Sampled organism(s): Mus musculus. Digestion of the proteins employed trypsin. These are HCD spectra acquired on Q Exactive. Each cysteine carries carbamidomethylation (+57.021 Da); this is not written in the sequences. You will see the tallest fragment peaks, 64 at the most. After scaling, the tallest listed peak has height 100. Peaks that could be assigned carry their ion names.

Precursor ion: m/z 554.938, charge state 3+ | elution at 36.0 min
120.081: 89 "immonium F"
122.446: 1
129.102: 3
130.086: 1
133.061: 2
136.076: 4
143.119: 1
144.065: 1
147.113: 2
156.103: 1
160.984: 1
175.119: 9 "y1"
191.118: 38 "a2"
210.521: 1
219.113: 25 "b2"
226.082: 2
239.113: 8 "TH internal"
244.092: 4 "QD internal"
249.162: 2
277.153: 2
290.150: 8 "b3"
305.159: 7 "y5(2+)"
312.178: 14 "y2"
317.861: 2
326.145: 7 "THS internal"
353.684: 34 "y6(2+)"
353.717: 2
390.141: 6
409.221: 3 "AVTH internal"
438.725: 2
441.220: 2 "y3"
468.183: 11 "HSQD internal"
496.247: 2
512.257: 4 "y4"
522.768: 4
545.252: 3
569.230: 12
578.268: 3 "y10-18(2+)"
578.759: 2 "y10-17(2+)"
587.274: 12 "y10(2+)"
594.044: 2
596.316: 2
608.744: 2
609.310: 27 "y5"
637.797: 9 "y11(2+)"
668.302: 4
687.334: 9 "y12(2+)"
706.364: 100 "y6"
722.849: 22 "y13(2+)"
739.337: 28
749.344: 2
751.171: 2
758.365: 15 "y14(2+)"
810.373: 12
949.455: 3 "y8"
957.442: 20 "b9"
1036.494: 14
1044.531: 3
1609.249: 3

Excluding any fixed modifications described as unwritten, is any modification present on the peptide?
None.

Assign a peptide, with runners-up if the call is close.
1. FAAVTHSQDPPAEHR - confident, 99%

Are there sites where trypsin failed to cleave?
No missed sites.

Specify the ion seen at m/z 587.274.
Ion: y10(2+). m/z: 587.274. Corresponds to the last 10 residues (HSQDPPAEHR), charge 2+.